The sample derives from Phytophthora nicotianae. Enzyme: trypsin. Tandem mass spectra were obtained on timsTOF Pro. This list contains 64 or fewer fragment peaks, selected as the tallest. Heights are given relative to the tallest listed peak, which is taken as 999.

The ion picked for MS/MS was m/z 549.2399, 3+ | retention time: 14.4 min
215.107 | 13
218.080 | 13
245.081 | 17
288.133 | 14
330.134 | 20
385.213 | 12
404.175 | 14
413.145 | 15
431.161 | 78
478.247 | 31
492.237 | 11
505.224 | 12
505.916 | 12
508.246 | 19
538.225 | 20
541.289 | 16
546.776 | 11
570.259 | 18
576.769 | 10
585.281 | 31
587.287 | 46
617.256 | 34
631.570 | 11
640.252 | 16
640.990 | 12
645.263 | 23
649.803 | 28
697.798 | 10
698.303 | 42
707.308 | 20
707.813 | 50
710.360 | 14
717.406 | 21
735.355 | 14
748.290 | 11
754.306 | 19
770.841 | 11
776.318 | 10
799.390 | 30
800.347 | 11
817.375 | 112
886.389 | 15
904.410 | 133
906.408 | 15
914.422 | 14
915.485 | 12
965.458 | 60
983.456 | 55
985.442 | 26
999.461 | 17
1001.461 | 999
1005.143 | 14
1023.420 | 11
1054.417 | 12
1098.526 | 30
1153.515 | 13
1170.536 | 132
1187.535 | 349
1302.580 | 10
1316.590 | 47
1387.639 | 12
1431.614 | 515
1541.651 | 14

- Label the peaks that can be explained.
  * 587.287 = y5
* 817.375 = y7 +TE
* 904.410 = y8 +S
* 1001.461 = y9 +P
* 1187.535 = y10 +W
* 1316.590 = y11 +E
* 1431.614 = y12 +D
* 215.107 = b2 +DV
* 330.134 = b3 +D
* 645.263 = b5 +EW
* 570.259 = y5-NH3
* 698.303 = y6-H2O
* 800.347 = y7-NH3
* 886.389 = y8-H2O
* 983.456 = y9-H2O
* 492.237 = y9-H2O^2
* 1170.536 = y10-NH3
* 585.281 = y10-H2O^2
* 649.803 = y11-H2O^2
* 707.308 = y12-H2O^2
* 245.081 = internal DE
* 431.161 = internal DEW

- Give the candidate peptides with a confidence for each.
  DVDEWPSTESDHTK
How sure: almost certain, 99%

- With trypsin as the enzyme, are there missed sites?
  Zero missed sites.

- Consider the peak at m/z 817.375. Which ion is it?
  The peak at m/z 817.375 is y7: the last 7 residues (TESDHTK), charge 1+.